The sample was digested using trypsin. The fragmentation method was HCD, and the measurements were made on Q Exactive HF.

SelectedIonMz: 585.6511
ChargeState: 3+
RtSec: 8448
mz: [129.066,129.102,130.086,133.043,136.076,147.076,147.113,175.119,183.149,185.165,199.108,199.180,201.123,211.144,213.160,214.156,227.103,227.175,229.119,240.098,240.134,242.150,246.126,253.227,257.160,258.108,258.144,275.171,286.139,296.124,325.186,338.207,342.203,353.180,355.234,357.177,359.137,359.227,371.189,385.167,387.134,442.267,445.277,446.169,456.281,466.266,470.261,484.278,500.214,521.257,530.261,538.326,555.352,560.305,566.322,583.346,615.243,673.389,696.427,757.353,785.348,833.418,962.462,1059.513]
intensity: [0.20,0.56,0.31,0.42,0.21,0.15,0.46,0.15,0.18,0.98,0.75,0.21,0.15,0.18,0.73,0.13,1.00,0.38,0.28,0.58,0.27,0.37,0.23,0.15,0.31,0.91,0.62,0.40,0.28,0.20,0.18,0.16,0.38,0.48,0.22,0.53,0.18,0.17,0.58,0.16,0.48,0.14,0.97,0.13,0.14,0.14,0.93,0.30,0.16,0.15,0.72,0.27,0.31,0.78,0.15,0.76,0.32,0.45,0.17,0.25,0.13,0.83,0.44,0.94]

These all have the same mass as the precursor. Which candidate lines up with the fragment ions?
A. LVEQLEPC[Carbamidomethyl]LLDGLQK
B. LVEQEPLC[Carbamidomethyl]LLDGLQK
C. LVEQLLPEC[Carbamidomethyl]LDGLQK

C
The number of matched b and y ions is 9 for A, 8 for B and 14 for C.

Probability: 99%
Marked peaks:
129.102: y1-H2O
130.086: y1-NH3
133.043: immonium C(cam)
147.113: y1
183.149: internal-LP-CO
185.165: a2
199.108: internal-PE-CO
199.180: internal-LL-CO
201.123: internal-VE-CO
211.144: internal-LP
213.160: b2
214.156: internal-QL-CO
227.103: internal-PE
227.175: internal-LL
229.119: internal-VE
240.098: internal-EQ-H2O
242.150: internal-QL
257.160: y2-H2O
258.108: internal-EQ
258.144: y2-NH3
275.171: y2
286.139: internal-LDG
342.203: b3
355.234: internal-QLL
357.177: internal-VEQ
387.134: internal-PEC[Carbamidomethyl]
442.267: a4
445.277: y4
446.169: internal-C[Carbamidomethyl]LDG
470.261: b4
484.278: internal-EQLL
500.214: internal-LPEC[Carbamidomethyl]
521.257: y9-H2O²⁺
530.261: y9²⁺
555.352: a5
560.305: y5
566.322: b5-NH3
583.346: b5
615.243: internal-PEC[Carbamidomethyl]LD
673.389: y6
696.427: b6
833.418: y7
962.462: y8
1059.513: y9